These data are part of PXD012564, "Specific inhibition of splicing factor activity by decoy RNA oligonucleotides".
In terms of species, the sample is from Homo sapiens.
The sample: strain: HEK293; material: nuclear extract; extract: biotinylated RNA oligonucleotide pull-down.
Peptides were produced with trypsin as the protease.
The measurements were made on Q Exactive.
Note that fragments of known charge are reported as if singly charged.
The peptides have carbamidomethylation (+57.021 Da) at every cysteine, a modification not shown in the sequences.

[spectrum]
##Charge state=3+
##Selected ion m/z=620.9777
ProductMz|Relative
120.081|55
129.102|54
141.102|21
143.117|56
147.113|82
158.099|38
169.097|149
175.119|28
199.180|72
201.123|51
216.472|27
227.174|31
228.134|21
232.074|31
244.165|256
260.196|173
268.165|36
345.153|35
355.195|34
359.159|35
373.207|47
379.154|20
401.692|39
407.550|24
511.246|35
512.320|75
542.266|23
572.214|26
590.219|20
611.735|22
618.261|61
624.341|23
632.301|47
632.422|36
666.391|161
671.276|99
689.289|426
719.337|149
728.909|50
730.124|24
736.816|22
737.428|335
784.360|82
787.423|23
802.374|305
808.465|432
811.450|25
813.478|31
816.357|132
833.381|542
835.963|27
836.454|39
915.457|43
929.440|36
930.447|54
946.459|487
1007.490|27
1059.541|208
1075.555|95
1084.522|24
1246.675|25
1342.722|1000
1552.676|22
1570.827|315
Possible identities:
1. CAVSEAAIILNSCVEPK	confident
Taxon: Homo sapiens
Neutral mass: 1859.911 Da
Ion assignments:
| m/z | ion |
|---|---|
| 147.113 | y1+ |
| 244.165 | y2+ |
| 373.207 | y3+ |
| 632.301 | y5+ |
| 719.337 | y6+ |
| 833.381 | y7+ |
| 946.459 | y8+ |
| 1059.541 | y9+ |
| 232.074 | b2+ |
| 689.289 | b7+ |
| 802.374 | b8+ |
| 915.457 | b9+ |
| 129.102 | y1-H2O+ |
| 355.195 | y3-H2O+ |
| 816.357 | y7-NH3+ |
| 929.440 | y8-NH3+ |
| 671.276 | b7-H2O+ |
| 784.360 | b8-H2O+ |
| 199.180 | internal II-CO |
| 227.174 | internal II |
| 228.134 | internal LN |